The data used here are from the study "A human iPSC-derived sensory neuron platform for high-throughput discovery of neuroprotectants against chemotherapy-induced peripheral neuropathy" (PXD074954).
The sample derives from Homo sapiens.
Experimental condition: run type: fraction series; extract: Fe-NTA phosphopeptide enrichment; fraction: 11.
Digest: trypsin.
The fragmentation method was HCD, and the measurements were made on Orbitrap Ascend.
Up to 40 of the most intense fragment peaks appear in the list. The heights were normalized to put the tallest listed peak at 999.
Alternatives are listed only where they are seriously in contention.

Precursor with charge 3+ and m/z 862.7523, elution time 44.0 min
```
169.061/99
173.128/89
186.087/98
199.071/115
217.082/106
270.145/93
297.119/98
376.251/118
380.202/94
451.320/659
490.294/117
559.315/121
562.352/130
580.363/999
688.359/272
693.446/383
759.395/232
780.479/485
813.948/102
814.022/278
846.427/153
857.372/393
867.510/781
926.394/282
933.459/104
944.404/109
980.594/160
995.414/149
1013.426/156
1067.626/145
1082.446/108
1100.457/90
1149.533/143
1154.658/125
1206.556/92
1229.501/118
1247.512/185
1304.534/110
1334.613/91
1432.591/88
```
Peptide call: [+304.2071]-ANS[+79.9663]EASSSEGQSSLSSLEK[+304.2071] - 0.99
Theoretical neutral mass: 2585.2355 Da | Precursor mass error: -0.2 ppm | Cleavages seen: 14 of 18 | Precursor neutral mass: 2585.235 Da
Identified fragments:
186.087,int. GQ
199.071,int. SE-H2O
217.082,int. SE
376.251,b(1)
451.320,y(1)
490.294,b(2)
559.315,b(3)-H3PO4
562.352,y(2)-H2O
580.363,y(2)
688.359,b(4)-H3PO4
693.446,y(3)
759.395,b(5)-H3PO4
780.479,y(4)
846.427,b(6)-H3PO4
857.372,b(5)
867.510,y(5)
926.394,b(6)-H2O
933.459,b(7)-H3PO4
944.404,b(6)
980.594,y(6)
1013.426,b(7)-H2O
1067.626,y(7)
1100.457,b(8)-H2O
1149.533,b(9)-H3PO4
1154.658,y(8)
1206.556,b(10)-H3PO4
1229.501,b(9)-H2O
1247.512,b(9)
1304.534,b(10)
1334.613,b(11)-H3PO4
1432.591,b(11)